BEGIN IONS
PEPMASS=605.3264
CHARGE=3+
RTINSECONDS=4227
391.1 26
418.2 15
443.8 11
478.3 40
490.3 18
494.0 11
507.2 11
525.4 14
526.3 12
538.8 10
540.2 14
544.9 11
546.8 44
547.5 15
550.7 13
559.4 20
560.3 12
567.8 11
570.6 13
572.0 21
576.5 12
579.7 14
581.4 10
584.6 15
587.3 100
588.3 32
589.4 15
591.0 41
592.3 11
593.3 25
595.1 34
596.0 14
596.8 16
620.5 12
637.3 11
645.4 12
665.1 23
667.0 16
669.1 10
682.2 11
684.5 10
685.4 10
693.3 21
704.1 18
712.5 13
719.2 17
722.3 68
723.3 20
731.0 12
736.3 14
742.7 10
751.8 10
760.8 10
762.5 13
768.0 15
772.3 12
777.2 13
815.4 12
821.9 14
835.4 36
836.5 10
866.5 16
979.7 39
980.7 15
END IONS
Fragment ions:
* 478.3 = y4
* 722.3 = y6
* 835.4 = y7
* 645.4 = y12^2+
* 525.4 = b5
* 866.5 = b9
* 979.7 = b10
* 546.8 = b11^2+
* 669.1 = b13^2+
* 712.5 = b14^2+
* 777.2 = b15^2+
* 723.3 = y6 M+1
* 836.5 = y7 M+1
* 980.7 = b10 M+1
Candidate peptides:
- AIVQLGNLGIIDESESR (high)
Chemical formula: C77H132N22O28
Cleavages seen: 7 of 16
Stretches of unproven order: A1-L5, G6-G9, D12-E13, S16-R17

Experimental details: The sample was sourced from Clostridioides difficile 050-P50-2011. Recorded for this sample: material: cells (cytoplasmic proteome); genotype: wild type; treatment: high iron; dose: 15 µM iron; time: exponential growth phase; medium: Clostridium difficile minimal medium (CDMM). Digestion: trypsin. Spectra from LTQ Orbitrap Elite, fragmentation method CID. Fragment masses are of low resolution, good to about 0.5 m/z.